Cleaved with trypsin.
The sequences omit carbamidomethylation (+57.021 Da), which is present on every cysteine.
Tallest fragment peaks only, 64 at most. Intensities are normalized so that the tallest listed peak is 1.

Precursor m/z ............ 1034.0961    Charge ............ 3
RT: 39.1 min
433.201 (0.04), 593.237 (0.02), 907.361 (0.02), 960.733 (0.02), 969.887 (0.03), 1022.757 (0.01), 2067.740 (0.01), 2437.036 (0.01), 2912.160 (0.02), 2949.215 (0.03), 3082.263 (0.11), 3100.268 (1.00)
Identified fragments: 907.361 -> y8 | 969.887 -> y19 2+ | 2437.036 -> y25 | 2912.160 -> y29 | 433.201 -> b4 | 593.237 -> b5 +C | 3100.268 -> p
Interpretation: TSMICAGGDGVISSCNGDSGGPLNCQASDGR - tentative, 60%